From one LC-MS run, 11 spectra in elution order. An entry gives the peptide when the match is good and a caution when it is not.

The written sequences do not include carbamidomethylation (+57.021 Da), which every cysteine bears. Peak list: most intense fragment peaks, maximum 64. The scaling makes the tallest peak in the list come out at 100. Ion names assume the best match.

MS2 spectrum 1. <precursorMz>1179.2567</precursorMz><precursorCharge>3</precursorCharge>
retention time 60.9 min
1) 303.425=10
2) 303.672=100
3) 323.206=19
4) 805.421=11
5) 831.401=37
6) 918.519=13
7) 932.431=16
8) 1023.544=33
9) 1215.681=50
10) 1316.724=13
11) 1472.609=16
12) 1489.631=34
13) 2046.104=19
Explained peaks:
805.421: y8
918.519: y9 +L
1215.681: y12 +PIS
1316.724: y13 +T
2046.104: y19
1023.544: y19^2
932.431: b9
1489.631: b14
1472.609: b14-17
323.206: internal PPK
Top hit: KAQQSSSSQSNNNQPPKFEMTPISLSTAQTVAK isolated at M+1 - 60%

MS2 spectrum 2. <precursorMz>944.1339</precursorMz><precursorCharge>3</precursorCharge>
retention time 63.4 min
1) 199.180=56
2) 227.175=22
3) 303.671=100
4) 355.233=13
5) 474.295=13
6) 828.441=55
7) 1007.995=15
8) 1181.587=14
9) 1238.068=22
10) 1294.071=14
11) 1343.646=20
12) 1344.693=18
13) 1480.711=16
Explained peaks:
474.295: y4
828.441: y7 +PQE
1343.646: y11
1480.711: y12 +H
1238.068: y20^2
227.175: b2 +LL
355.233: b3 +Q
199.180: a2
Top hit: LLQTCSLYQEIHYSQHPQEEVVK isolated at M+1 - 90%
Species: Streptococcus mutans

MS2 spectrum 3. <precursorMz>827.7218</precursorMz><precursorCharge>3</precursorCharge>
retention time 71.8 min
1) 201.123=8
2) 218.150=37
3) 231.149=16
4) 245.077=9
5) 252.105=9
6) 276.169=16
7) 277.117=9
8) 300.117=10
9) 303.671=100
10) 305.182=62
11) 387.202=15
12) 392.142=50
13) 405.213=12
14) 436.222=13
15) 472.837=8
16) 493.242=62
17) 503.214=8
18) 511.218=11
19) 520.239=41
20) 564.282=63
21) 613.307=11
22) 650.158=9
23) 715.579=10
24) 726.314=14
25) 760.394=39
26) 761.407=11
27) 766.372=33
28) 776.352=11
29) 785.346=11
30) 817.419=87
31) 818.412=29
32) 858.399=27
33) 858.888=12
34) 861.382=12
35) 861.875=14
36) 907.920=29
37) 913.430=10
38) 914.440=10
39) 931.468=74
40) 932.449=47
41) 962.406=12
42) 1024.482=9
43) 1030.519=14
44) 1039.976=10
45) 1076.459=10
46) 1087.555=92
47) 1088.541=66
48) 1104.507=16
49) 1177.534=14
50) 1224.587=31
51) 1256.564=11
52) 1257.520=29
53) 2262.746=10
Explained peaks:
218.150: y2 +AK
305.182: y3 +S
436.222: y4 +M
493.242: y5 +G
564.282: y6 +A
760.394: y8 +PV
817.419: y9 +G
931.468: y10 +N
1030.519: y11 +V
1087.555: y12 +G
858.399: y17^2
907.920: y18^2 +V
276.169: b2 +KF
405.213: b3 +E
520.239: b4 +D
766.372: b6 +FV
913.430: b7 +F
1257.520: b10 +NDN(deam)
726.314: b12^2 +HG
861.382: b15^2 +VNG
201.123: y2-17
914.440: y10-17
776.352: y16-17^2
387.202: b3-18
503.214: b4-17
245.077: internal ED
277.117: internal FE
392.142: internal FED
Top hit: KFEDFVFNDN(deam)HGVNGPVAGMSAK - 55%; alternatively KFEDFVFN(deam)DNHGVNGPVAGMSAK - 35%
Species: Streptococcus mutans

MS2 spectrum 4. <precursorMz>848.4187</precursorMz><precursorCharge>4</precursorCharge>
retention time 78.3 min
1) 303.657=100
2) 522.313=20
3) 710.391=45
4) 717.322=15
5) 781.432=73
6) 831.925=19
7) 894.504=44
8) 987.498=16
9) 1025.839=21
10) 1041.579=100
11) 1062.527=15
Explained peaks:
522.313: y4
710.391: y6 +TS
781.432: y7 +A
894.504: y8 +I
1041.579: y9 +F
831.925: y14^2
Top hit: SDIDACYEALKDAKFPQCHVFIATSPIHR isolated at M+1 - 90%
Species: Streptococcus mutans

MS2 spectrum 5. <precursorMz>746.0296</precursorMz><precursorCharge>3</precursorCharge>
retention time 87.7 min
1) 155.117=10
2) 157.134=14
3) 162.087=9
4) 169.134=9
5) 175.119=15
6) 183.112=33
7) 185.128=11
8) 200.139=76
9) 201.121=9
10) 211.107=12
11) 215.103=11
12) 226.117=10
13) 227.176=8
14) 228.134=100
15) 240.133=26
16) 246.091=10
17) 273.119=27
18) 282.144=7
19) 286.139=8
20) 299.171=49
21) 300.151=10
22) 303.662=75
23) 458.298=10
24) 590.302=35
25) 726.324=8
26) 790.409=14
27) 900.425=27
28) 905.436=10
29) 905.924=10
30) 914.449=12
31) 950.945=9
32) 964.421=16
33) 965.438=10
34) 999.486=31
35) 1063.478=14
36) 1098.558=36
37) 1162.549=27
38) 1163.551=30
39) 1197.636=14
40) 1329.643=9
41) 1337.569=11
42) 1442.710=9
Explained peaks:
175.119: y1 +R
726.324: y6
964.421: y8 +TH
1063.478: y9 +V
1162.549: y10 +V
228.134: b2 +NL
299.171: b3 +A
900.425: y8-64
1197.636: y11-64
1442.710: y13-64
211.107: b2-17
282.144: b3-17
200.139: a2
1163.551: y10 13C
Top hit: NLALEGMNMVVVTHEM(ox)GFAR isolated at M+1 - 90%
Species: Streptococcus mutans

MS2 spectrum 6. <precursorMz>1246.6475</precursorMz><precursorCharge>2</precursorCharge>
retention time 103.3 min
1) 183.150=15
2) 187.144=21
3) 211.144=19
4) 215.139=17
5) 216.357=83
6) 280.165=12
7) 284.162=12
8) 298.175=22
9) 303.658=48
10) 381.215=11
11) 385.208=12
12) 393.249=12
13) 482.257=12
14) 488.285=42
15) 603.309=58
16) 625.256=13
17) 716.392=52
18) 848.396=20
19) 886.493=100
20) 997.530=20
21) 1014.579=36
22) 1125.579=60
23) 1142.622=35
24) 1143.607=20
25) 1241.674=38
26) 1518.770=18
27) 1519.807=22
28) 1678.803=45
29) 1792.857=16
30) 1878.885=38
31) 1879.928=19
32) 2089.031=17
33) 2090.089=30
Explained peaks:
488.285: y4
603.309: y5 +D
716.392: y6 +I
886.493: y8 +GI
1142.622: y10 +QQ
1241.674: y11 +V
1518.770: y13 +NY
1678.803: y14 +C
215.139: b2 +LT
997.530: y9-17
1125.579: y10-17
284.162: b3-18
385.208: b4-18
482.257: b5-18
187.144: a2
183.150: internal PL-28
211.144: internal PL
280.165: internal PLS-18
298.175: internal PLS
Top hit: LTSTPLSLCNYVQQGIIDNNIK isolated at M+1 - 90%
Species: Streptococcus mutans

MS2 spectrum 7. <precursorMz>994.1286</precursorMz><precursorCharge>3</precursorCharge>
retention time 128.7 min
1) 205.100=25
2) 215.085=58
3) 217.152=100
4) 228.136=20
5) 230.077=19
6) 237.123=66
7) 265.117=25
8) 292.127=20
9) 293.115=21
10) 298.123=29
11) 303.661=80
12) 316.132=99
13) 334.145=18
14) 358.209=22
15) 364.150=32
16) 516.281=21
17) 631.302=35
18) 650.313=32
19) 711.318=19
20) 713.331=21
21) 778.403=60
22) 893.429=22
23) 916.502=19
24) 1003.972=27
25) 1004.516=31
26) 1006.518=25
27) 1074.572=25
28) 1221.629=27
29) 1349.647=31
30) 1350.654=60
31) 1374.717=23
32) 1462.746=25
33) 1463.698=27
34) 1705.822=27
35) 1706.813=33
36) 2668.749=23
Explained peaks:
650.313: y5
778.403: y6 +K
893.429: y7 +D
1006.518: y8 +I
1349.647: y11 +EDV
1462.746: y12 +I
1705.822: y14 +NE
1003.972: y16^2 +N(deam)W
334.145: b3 +MTT
215.085: b2-18
316.132: b3-18
205.100: a2
364.150: internal YEA
1350.654: y11 13C
1706.813: y14 13C
Top hit: MTTYYEAIN(deam)WNEIEDVIDKSTWEK isolated at M+1 - 40%; alternatively MTTYYEAINWN(deam)EIEDVIDKSTWEK isolated at M+1 - 40%; alternatively MTTYYEAINWNEIEDVIDKSTWEK isolated at M+2 - 10%
Species: Streptococcus mutans

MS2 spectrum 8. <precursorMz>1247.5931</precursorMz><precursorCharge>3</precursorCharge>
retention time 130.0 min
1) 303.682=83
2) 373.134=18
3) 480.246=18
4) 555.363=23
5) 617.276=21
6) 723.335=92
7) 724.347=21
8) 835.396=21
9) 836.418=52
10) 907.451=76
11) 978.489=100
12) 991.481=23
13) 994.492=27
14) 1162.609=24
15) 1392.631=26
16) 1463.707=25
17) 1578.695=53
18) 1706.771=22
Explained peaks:
480.246: y4
723.335: y6 +NE
836.418: y7 +I
907.451: y8 +A
978.489: y9 +A
1162.609: y11 +AI
1463.707: y14 +ADD
1706.771: y17 +GAD
835.396: b8
991.481: b10 +GV
617.276: b6-18
373.134: internal EGAD
Top hit: SIMGVM(ox)SLGVGQGADVTITAEGADADDAIAAINETMTK isolated at M+1 - 50%; alternatively SIM(ox)GVMSLGVGQGADVTITAEGADADDAIAAINETMTK isolated at M+1 - 40%
Species: Streptococcus mutans

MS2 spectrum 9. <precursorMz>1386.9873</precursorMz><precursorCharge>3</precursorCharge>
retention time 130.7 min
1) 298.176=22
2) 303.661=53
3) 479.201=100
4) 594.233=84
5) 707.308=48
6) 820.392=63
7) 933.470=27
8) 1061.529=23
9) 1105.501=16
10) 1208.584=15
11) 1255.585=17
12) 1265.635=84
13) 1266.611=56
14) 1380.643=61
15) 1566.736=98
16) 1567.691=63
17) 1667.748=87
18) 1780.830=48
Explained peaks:
479.201: y4
594.233: y5 +D
707.308: y6 +I
820.392: y7 +L
933.470: y8 +L
1061.529: y9 +Q
1208.584: y10 +F
1265.635: y11 +G
1380.643: y12 +D
1566.736: y14 +GE
1667.748: y15 +T
1780.830: y16 +L
1266.611: y23^2
298.176: b3-18
1105.501: b10-18
Top hit: LTTLGCWGAYPYKDEGTTSYLLTGEDGFQLLIDCGSR isolated at M+1 - 90%
Species: Streptococcus mutans

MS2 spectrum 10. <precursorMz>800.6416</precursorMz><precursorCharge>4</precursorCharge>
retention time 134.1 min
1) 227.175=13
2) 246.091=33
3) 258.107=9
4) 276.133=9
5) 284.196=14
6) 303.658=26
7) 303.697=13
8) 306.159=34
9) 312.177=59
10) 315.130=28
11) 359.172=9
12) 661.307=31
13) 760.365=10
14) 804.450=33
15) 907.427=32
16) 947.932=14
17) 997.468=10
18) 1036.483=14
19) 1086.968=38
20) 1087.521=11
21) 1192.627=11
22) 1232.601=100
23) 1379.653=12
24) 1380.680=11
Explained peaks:
312.177: y2 +HR
661.307: y5 +FSD
760.365: y6 +V
907.427: y7 +F
1036.483: y8 +E
1232.601: y10 +PV
1379.653: y11 +F
284.196: b3 +IAV
258.107: internal EQ
276.133: internal FQ
315.130: internal GEQ
Top hit: IAVFASGN(deam)GSNFQVIGEQFPVEFVFSDHR - 65%; alternatively IAVFASGNGSN(deam)FQVIGEQFPVEFVFSDHR - 15%

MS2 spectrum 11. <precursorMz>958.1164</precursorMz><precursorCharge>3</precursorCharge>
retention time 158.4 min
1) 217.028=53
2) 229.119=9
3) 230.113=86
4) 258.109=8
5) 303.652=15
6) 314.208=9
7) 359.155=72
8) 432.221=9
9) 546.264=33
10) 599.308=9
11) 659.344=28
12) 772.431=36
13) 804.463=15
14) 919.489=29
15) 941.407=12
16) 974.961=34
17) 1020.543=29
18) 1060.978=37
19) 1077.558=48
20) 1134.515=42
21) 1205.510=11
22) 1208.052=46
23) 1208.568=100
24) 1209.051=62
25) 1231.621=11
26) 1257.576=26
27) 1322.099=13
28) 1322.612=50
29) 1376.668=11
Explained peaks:
432.221: y4
546.264: y5 +N
659.344: y6 +I
772.431: y7 +I
919.489: y8 +F
1020.543: y9 +T
1077.558: y10 +G
974.961: y17^2
1060.978: y19^2 +GD
1134.515: y20^2 +F
1208.052: y21^2 +F
1257.576: y22^2 +V
1322.099: y23^2 +E
230.113: b2 +TQ
359.155: b3 +E
229.119: internal EV
258.109: internal QE
Top hit: TQEVFFGDFPLMTEMGTFIINGAER, carrying a sodium ion in place of a proton (+21.982 Da) at an undetermined site - 90%
Species: Streptococcus mutans

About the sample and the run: The sample analysed here came from Streptococcus mutans serotype C. The sample: material: cytoplasmic membrane; medium: Terleckyj defined medium; genotype: wild type. The digestion used trypsin. Spectra from Q Exactive HF.